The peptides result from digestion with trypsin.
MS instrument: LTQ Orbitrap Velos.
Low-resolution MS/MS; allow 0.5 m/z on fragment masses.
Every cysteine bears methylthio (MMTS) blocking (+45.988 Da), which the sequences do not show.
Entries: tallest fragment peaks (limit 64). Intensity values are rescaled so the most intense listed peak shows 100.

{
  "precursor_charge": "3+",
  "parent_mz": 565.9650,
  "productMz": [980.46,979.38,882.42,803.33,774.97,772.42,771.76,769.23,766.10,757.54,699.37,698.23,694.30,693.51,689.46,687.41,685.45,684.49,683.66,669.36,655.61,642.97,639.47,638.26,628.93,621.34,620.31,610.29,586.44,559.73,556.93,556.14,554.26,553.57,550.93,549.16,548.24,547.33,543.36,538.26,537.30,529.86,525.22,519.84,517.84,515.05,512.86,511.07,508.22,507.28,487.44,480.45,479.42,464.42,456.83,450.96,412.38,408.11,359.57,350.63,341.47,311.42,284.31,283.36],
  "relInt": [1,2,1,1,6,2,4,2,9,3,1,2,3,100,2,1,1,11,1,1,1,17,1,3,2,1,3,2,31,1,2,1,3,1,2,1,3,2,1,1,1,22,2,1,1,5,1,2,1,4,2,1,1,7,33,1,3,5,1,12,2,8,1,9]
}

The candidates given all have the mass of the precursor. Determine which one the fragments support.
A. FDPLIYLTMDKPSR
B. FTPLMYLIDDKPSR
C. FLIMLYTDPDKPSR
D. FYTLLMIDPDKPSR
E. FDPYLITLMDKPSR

D
Counting the matched b and y ions gives 6 for A, 6 for B, 8 for C, 18 for D and 4 for E.

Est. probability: 99%
Peak assignments: {"a2": 283.36, "y6 2+": 350.63, "y7 2+": 408.11, "b3": 412.38, "y12-H2O 3+": 456.83, "y8 2+": 464.42, "b4-H2O": 507.28, "b4-H2O isotope": 508.22, "b4": 525.22, "y9 2+": 529.86, "y10 2+": 586.44, "b5-H2O": 620.31, "b5-H2O isotope": 621.34, "b5": 638.26, "y11 2+": 642.97, "y12-H2O 2+": 684.49, "y12 2+": 693.51, "y13-H2O 2+": 766.10, "y13 2+": 774.97}